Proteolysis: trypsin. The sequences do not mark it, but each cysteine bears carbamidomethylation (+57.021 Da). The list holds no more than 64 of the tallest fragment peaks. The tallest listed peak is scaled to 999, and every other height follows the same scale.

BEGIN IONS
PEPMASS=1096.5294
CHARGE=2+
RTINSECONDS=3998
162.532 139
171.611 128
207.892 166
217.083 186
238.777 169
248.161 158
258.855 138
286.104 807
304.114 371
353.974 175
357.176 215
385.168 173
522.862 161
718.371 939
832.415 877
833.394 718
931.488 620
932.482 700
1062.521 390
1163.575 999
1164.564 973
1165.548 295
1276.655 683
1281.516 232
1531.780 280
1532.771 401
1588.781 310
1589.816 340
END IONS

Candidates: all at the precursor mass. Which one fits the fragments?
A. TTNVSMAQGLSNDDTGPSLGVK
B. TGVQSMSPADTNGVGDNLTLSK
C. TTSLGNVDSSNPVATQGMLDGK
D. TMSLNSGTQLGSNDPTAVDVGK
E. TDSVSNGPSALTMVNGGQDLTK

E, TDSVSNGPSALTMVNGGQDLTK. Counting the matched b and y ions gives 1 for A, 1 for B, 0 for C, 0 for D and 11 for E.

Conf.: 0.99
Interpreted peaks: y11 (1163.575), y7 (718.371), y8 (832.415), b3-H2O (286.104), y12 (1276.655), y9 (931.488), y15 iso1 (1532.771), y10 (1062.521), b3 (304.114), y16 (1588.781), y15 (1531.780), int. QDL (357.176), b2 (217.083), b4-H2O (385.168), y2 (248.161)